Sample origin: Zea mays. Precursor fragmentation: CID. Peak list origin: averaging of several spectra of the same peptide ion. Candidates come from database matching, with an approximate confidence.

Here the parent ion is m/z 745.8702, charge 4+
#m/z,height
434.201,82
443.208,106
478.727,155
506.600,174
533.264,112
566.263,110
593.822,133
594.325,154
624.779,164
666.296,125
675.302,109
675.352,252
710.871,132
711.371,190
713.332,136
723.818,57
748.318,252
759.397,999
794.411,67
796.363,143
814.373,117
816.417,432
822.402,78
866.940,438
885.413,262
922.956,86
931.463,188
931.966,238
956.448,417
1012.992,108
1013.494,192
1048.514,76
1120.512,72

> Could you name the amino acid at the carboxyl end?
Residue: arginine (R).

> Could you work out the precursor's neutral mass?
In daltons, 2979.452, from (m/z − 1.00728) × 4.

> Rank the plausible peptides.
PHPAYFTAAYETNPAYAETSIRPVSAR
Est. probability: 99%

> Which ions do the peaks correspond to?
434.201 b(8)-H2O^2; 443.208 b(8)^2; 478.727 b(9)^2; 506.600 y(14)^3; 566.263 b(5); 593.822 y(11)^2; 594.325 y(11)^2 M+1; 624.779 b(11)^2; 666.296 b(12)-H2O^2; 675.302 b(12)^2; 675.352 y(12)^2; 710.871 y(13)^2; 711.371 y(13)^2 M+1; 713.332 b(6); 759.397 y(14)^2; 796.363 b(7)-H2O; 814.373 b(7); 816.417 y(15)^2; 866.940 y(16)^2; 885.413 b(8); 922.956 y(17)-NH3^2; 931.463 y(17)^2; 931.966 y(17)^2 M+1; 956.448 b(9); 1012.992 y(18)^2; 1013.494 y(18)^2 M+1; 1048.514 y(19)^2

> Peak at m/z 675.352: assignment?
The signal at m/z 675.352 is annotated y(12)^2: the last 12 residues (YAETSIRPVSAR), charge 2+.

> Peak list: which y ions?
y11, y12, y13, y14, y15, y16, y17, y18 and y19.

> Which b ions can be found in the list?
b5, b6, b7, b8, b9, b11 and b12.